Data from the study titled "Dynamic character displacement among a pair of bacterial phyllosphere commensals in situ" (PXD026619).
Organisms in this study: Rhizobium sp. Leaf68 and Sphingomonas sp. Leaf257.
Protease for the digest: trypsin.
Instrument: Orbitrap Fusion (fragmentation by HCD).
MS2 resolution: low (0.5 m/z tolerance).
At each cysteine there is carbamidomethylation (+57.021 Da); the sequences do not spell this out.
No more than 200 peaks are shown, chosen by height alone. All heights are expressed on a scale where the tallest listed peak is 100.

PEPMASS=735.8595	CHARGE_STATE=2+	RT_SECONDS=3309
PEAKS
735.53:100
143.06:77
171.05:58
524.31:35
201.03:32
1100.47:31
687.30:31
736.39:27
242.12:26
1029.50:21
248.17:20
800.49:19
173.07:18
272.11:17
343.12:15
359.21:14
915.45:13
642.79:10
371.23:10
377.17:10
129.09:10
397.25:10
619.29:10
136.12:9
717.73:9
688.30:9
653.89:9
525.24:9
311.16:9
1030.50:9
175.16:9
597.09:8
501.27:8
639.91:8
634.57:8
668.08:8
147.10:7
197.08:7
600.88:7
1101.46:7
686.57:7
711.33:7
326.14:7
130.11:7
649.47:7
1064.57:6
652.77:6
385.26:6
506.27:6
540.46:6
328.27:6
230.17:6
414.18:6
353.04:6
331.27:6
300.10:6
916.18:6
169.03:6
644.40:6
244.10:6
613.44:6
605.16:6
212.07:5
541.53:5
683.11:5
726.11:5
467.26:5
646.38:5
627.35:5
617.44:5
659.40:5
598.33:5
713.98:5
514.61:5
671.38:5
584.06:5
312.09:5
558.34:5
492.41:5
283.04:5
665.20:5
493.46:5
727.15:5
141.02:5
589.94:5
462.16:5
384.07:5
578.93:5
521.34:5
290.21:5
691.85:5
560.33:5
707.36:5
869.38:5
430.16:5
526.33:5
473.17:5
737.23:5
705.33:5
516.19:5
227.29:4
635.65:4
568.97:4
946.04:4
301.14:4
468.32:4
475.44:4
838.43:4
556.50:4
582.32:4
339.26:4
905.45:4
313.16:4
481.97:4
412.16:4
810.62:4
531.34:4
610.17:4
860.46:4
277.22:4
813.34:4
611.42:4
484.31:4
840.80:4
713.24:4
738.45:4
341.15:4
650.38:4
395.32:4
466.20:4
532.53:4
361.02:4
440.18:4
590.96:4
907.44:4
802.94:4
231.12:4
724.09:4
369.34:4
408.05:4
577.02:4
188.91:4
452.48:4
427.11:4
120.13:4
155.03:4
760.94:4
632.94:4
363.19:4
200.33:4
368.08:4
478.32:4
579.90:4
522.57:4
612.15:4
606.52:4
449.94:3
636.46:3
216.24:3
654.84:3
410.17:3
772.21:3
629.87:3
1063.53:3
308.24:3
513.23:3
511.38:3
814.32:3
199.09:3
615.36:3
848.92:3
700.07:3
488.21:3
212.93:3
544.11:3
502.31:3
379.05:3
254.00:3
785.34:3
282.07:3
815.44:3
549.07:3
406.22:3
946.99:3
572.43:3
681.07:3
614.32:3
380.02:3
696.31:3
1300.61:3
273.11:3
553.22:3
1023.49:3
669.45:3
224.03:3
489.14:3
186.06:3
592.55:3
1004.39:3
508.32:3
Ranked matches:
- AVAEANDLYFETK | firm
Calculated monoisotopic mass: 1469.7038 Da
Mass error: +0.4 ppm
Precursor neutral mass: 1469.704 Da
Peaks accounted for: imm F = 120.13; y1-H2O = 129.09; imm Y = 136.12; a2 = 143.06; y1 = 147.10; b2 = 171.05; y2-H2O = 230.17; b3 = 242.12; y2 = 248.17; a4 = 343.12; y3-H2O = 359.21; b4 = 371.23; y3 = 377.17; y4 = 524.31; y4 isotope = 525.24; b7 = 671.38; y5 = 687.30; y5 isotope = 688.30; y6 = 800.49; y7 = 915.45; y8 = 1029.50; y8 isotope = 1030.50; y9 = 1100.47; y9 isotope = 1101.46; y11 = 1300.61